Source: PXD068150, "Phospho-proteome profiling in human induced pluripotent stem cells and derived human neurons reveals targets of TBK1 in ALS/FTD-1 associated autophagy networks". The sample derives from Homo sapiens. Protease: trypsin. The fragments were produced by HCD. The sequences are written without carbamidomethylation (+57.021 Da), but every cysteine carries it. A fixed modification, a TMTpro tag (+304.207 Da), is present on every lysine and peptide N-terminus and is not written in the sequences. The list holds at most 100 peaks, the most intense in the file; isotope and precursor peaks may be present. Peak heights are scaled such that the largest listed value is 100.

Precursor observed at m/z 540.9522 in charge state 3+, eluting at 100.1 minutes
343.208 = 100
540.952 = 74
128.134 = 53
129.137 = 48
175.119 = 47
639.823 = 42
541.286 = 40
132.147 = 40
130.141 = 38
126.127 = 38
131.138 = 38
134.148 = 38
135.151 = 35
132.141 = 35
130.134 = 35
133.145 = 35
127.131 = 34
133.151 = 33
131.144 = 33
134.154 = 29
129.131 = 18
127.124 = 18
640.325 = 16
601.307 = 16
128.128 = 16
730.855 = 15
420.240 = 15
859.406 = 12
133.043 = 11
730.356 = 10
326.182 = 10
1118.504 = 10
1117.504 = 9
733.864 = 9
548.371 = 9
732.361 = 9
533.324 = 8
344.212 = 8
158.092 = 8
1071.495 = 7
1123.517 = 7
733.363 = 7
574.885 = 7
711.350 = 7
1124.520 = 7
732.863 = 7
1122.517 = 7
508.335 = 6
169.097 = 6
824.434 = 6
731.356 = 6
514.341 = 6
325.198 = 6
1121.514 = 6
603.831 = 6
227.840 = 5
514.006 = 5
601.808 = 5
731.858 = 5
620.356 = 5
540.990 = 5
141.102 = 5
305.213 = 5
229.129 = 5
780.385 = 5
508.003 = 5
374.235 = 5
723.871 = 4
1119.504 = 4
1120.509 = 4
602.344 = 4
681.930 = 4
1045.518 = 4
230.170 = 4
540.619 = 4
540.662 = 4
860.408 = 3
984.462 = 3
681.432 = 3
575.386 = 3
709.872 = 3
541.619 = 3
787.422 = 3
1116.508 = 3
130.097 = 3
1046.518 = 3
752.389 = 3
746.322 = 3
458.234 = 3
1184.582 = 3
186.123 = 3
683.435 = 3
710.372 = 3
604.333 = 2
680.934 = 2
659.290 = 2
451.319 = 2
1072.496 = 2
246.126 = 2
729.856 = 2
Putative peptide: DISCLNRDPAR
Conf.: confident, 99%
Also possible: nothing close
Molecular formula: C60[13C]7H114N20[15N]2O22S | Error: -1.6 ppm | Intensity explained: 81% | Neutral mass: 1619.835 Da | Residues the ladder does not order: L5-R7, P9-A10
Peak assignments: 175.12 is y1 | 343.21 is y3 | 458.23 is y4 | 601.31 is y10²⁺ | 420.24 is b1 | 533.32 is b2 | 620.36 is b3 | 780.39 is b4 | 639.82 is b8²⁺ | 723.87 is b10²⁺ | 158.09 is y1-NH3 | 229.13 is y2-NH3 | 325.20 is y3-H2O | 326.18 is y3-NH3 | 711.35 is y6-NH3 | 824.43 is y7-NH3 | 984.46 is y8-NH3 | 1071.50 is y9-NH3 | 1184.58 is y10-NH3 | 602.34 is b3-H2O | 752.39 is a4 | 540.95 is precursor³⁺ | 141.10 is internal PA-CO | 169.10 is internal PA | 133.04 is imm C(cam) | 305.21 is intact tag | 126.13 is reporter | 127.12 is reporter | 127.13 is reporter | 128.13 is reporter | 128.13 is reporter | 129.13 is reporter | 129.14 is reporter | 130.13 is reporter | 130.14 is reporter | 131.14 is reporter | 131.14 is reporter | 132.14 is reporter | 132.15 is reporter | 133.15 is reporter | 133.15 is reporter | 134.15 is reporter | 134.15 is reporter | 135.15 is reporter | 344.21 is y3 iso1 | 541.29 is precursor³⁺ iso1 | 541.62 is precursor³⁺ iso2 | 601.81 is y10²⁺ iso1 | 640.33 is b8²⁺ iso1 | 1072.50 is y9-NH3 iso1